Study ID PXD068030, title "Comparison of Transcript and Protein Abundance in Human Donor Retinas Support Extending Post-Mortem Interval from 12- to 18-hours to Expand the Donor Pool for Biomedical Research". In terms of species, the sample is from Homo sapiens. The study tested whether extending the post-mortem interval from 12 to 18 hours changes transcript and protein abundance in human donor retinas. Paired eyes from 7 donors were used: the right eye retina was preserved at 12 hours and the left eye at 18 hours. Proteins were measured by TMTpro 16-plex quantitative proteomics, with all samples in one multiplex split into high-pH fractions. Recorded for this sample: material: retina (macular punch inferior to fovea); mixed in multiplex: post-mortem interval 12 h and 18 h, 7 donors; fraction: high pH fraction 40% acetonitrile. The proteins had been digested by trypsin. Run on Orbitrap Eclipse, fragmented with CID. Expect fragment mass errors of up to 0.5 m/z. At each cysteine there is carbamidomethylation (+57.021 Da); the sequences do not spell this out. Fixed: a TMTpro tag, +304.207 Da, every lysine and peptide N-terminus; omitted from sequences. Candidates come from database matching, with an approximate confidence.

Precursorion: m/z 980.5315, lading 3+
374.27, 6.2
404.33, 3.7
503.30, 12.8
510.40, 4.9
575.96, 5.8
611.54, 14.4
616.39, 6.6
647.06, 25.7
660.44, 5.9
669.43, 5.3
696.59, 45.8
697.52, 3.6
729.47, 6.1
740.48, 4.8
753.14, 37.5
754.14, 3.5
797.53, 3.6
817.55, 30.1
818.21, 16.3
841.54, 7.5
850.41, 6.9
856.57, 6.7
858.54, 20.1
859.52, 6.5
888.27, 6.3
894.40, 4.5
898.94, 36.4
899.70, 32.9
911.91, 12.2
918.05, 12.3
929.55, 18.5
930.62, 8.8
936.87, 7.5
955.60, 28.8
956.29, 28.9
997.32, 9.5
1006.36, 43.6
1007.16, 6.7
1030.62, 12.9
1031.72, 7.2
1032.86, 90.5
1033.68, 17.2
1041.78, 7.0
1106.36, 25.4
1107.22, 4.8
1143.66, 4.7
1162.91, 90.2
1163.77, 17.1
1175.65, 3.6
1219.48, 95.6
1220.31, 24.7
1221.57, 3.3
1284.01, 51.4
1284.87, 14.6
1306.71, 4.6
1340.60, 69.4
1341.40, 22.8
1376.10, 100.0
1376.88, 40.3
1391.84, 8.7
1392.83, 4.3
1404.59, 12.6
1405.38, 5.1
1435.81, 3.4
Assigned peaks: y4 = 374.27; y5 = 503.30; y6 = 616.39; y8 = 858.54; y9 = 929.55; y10 = 1030.62; y11 = 1143.66; y12 = 1306.71; y13 = 1435.81; b1 = 404.33; b5 = 660.44; b7 = 856.57; b10 = 1221.57; b10 2+ = 611.54; b11 2+ = 647.06; b12 = 1391.84; b12 2+ = 696.59; b13 2+ = 753.14; b14 2+ = 817.55; b15 2+ = 898.94; b16 2+ = 955.60; b17 2+ = 1006.36; b18 2+ = 1041.78; b19 2+ = 1106.36; b20 2+ = 1162.91; b21 2+ = 1219.48; b22 2+ = 1284.01; b23 2+ = 1340.60; b24 2+ = 1376.10; b25 2+ = 1404.59; b17-H2O 2+ = 997.32; b18-H2O 2+ = 1032.86; y8 13C = 859.52; y9 13C = 930.62; y10 13C = 1031.72; b12 13C = 1392.83
Leading candidate: VGAGAPVYMAAVLEYLTAEILELAGN (confidence 90%)
PTMs: only the fixed ones; Molecular formula: C128[13C]7H216N28[15N]2O40S; Calculated mass: 2938.5686 Da; Error: +1.4 ppm; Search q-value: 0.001; Precursor neutral mass: 2938.573 Da; Peptide ends: one end was not made by the enzyme; Stretches of unproven order: G2-A5, P6-V7, Y8-A10